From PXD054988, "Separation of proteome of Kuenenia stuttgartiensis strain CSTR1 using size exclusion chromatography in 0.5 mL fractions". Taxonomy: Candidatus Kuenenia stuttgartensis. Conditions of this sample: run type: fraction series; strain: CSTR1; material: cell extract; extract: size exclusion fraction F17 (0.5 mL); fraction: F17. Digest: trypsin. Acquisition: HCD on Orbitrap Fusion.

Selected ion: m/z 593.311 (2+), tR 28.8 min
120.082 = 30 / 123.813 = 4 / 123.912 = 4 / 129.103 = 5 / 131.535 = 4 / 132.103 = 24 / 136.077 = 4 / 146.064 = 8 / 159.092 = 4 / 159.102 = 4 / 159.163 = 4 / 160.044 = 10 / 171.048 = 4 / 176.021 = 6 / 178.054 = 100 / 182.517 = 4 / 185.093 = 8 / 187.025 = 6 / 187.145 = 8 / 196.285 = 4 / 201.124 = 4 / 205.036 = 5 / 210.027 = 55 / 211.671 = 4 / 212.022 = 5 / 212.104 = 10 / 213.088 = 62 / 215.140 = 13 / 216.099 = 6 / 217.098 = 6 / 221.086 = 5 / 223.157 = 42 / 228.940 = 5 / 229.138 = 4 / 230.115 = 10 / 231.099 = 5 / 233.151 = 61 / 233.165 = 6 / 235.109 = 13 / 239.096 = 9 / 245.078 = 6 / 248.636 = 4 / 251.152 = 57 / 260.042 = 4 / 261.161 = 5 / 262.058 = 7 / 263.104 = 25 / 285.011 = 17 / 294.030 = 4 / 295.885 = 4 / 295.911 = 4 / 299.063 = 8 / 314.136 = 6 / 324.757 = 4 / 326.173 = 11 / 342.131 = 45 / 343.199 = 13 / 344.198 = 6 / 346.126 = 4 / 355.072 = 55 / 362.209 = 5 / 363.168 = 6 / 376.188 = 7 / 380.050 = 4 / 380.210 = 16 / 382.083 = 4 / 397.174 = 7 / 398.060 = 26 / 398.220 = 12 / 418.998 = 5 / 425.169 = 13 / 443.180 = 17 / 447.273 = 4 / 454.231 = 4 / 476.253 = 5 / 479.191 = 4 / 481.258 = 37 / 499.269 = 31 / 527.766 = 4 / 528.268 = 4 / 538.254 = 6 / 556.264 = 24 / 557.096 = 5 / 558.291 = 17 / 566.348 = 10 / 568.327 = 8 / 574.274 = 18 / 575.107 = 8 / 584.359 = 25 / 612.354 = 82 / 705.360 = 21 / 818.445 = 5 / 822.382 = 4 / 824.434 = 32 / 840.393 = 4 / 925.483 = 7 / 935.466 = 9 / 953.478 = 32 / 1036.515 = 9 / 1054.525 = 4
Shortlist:
* HIFTLPDETL (99%)
Modifications: none
Backbone bonds with an ion: 7 of 9
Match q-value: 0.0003
Stretches of unproven order: H1-I2, P6-D7
Fragment annotation: 120.082 imm. F; 132.103 y1; 215.140 y2-H2O; 223.157 a2; 233.151 y2; 251.152 b2; 326.173 int(LPD); 342.131 int(PDE); 344.198 int(IFT-H2O); 346.126 int(DET); 362.209 int(IFT); 380.210 b3-H2O; 398.220 b3; 443.180 int(PDET); 481.258 b4-H2O; 499.269 b4; 527.766 b9++; 528.268 b9++ isotope; 556.264 y5-H2O; 574.274 y5; 584.359 a5; 612.354 b5; 824.434 b7; 925.483 a8; 953.478 b8; 1036.515 b9-H2O; 1054.525 b9